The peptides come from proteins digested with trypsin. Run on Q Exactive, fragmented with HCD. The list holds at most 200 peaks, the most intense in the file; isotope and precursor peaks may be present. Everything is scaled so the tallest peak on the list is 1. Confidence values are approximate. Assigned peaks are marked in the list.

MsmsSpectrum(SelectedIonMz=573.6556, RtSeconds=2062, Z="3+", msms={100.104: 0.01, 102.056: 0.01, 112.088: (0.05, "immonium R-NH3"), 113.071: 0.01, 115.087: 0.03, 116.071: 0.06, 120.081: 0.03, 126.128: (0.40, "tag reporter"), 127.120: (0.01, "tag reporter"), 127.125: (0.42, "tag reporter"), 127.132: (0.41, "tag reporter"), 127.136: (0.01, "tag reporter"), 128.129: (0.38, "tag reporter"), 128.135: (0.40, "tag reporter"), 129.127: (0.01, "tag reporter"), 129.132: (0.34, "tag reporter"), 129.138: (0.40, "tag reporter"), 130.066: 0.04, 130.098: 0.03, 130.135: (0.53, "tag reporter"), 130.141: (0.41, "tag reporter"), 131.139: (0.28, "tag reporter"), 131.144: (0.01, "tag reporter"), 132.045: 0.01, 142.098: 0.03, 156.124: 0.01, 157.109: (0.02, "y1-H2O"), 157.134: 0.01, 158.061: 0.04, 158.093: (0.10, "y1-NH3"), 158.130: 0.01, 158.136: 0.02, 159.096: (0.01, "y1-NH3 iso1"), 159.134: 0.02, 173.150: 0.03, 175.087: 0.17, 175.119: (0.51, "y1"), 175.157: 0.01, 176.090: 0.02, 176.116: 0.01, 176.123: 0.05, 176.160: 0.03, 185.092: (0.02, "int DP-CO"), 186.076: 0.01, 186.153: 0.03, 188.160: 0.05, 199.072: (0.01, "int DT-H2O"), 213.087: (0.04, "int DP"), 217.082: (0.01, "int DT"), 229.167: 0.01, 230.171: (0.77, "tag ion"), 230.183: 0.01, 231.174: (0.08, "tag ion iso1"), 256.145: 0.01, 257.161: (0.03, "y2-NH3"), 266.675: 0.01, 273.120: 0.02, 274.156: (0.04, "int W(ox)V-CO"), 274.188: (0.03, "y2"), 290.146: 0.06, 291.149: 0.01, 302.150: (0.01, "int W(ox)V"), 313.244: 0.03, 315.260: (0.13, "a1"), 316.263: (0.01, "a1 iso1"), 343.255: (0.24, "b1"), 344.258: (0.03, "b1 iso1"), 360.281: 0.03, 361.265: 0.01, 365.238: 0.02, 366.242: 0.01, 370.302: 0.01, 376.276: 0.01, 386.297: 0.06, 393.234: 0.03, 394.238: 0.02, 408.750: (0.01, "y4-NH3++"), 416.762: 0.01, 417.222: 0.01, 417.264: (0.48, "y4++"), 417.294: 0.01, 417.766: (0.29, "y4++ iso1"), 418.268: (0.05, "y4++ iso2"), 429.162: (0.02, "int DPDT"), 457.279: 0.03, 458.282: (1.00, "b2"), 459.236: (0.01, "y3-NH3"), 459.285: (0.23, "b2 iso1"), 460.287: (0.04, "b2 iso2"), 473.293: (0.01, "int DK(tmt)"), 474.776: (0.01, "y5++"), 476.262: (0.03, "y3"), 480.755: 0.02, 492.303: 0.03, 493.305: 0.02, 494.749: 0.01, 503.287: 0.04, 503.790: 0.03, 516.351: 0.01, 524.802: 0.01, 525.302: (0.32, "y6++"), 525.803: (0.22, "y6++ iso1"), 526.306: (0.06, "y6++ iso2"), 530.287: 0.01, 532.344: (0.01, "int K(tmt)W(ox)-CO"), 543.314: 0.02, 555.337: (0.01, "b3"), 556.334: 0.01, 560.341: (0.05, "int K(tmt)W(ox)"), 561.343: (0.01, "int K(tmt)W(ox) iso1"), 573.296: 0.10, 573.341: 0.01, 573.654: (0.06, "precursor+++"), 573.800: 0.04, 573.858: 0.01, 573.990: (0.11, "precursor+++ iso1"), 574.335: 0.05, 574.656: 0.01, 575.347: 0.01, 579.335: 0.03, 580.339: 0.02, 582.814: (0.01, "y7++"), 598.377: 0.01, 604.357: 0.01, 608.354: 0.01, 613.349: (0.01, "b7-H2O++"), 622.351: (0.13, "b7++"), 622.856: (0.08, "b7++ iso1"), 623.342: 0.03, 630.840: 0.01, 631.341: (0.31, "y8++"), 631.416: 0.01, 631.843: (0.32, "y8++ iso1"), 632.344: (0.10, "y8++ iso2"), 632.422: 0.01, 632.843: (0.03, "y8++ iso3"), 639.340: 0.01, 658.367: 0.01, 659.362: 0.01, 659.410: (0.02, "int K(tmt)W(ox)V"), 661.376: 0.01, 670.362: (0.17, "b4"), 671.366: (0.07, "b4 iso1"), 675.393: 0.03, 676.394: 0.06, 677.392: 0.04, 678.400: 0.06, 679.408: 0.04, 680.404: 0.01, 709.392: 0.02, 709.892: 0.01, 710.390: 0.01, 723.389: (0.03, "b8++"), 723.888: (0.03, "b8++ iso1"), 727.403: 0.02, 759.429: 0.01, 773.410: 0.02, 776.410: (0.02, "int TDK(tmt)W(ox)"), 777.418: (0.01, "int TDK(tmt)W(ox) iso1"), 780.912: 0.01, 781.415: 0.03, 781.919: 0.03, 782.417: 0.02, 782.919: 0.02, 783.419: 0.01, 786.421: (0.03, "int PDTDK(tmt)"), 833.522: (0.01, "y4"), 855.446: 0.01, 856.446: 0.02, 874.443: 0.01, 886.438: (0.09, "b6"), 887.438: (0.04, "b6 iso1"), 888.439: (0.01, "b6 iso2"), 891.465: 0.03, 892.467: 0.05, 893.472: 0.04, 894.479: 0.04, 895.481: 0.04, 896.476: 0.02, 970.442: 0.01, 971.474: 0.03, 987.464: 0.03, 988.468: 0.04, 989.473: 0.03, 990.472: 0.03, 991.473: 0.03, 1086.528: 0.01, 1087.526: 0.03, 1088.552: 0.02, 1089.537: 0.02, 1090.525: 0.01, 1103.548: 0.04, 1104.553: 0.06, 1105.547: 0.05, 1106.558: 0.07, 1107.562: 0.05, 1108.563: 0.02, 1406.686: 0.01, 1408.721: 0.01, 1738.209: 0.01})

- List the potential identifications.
  (tmt)-LDPDTDK(tmt)W(ox)VR
Reliability: 90%
Alternative assignments: -

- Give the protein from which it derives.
  Titin (Ttn, A2ASS6), residues 15711 to 15720.

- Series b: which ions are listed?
  b1, b2, b3, b4, b6, b7 and b8.

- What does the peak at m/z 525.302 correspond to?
  At m/z 525.302: y6++, corresponding to the last 6 residues (TDKWVR), charge 2+.

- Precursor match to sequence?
  Since the calculated m/z is 573.6541, the error works out to +2.6 ppm.